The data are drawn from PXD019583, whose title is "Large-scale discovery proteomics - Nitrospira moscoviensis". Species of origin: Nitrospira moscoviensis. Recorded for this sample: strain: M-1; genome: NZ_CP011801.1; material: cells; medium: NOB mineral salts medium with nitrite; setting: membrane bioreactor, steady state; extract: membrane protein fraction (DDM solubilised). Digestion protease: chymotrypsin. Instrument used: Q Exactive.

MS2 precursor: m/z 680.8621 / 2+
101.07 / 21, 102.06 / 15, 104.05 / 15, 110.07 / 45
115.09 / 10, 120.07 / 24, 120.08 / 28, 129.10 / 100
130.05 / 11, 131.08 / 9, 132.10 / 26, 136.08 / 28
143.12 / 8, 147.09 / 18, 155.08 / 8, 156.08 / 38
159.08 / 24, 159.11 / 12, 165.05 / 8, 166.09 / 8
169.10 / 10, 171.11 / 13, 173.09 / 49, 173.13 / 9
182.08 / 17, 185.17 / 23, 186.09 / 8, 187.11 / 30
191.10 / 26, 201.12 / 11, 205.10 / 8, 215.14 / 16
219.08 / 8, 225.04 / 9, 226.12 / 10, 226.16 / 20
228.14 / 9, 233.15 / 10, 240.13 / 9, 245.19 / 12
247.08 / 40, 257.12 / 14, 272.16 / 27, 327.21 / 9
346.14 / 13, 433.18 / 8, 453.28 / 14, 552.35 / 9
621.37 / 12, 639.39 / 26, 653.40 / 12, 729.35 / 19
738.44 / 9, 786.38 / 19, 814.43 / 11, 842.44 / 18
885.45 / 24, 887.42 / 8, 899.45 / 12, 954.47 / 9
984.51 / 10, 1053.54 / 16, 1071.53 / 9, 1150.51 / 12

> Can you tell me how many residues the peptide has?
The peptide is 13 residues long.

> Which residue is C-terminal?
Threonine, written T.

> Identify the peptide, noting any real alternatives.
{"MDVSPKQVVSVAT": "almost certain"}

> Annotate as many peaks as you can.
101.07 -> imm Q, 102.06 -> y1-18, 104.05 -> imm M, 120.07 -> y1, 173.09 -> y2-18, 191.10 -> y2, 219.08 -> a2, 247.08 -> b2, 272.16 -> y3-18, 346.14 -> b3, 433.18 -> b4, 453.28 -> internal PKQV, 552.35 -> internal PKQVV, 786.38 -> b7, 885.45 -> b8, 984.51 -> b9, 1053.54 -> b10-18, 1071.53 -> b10

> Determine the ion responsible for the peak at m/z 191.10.
The peak at m/z 191.10 is assigned to y2, which represents the last 2 residues (AT), charge 1+.

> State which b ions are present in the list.
b2, b3, b4, b7, b8, b9 and b10.